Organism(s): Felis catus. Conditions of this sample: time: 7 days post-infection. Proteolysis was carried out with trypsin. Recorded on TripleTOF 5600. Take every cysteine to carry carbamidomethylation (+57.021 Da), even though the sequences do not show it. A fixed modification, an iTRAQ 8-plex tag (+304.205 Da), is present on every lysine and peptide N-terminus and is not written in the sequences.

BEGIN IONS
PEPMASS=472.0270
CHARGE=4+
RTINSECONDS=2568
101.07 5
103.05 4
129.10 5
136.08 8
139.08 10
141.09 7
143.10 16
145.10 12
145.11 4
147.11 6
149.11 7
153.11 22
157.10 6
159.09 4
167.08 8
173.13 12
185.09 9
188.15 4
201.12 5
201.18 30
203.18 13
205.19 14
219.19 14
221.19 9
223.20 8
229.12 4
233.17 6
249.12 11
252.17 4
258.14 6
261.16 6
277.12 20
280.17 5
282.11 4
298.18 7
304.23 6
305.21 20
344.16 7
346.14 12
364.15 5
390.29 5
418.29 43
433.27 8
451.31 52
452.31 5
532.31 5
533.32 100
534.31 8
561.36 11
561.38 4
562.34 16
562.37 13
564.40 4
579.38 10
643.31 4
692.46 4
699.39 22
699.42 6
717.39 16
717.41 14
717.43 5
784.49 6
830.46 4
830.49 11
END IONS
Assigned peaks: 451.31 -> y1+, 579.38 -> y2+, 692.46 -> y3+, 418.29 -> b1+, 533.32 -> b2+, 717.41 -> b4+, 830.49 -> b5+, 562.34 -> y2-NH3+, 699.39 -> b4-H2O+, 298.18 -> internal PSI, 346.14 -> internal FES-H2O, 364.15 -> internal FES, 101.07 -> imm. Q, 305.21 -> cleaved tag
Likeliest peptide: LDPSIFESLQK
Posterior probability: 0.99
Modified residues: only the fixed ones | Formula: C72[13C]14H141N19[15N]2O25 | Calculated mass: 1884.0818 Da | Backbone bonds with an ion: 7 of 10 | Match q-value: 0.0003 | Protein: RuvB-like helicase (RUVBL1, A0ABI7WRT9) | Position in protein: 172-182 | Organism: Felis catus | Residues the ladder does not order: P3-S4, F6-S8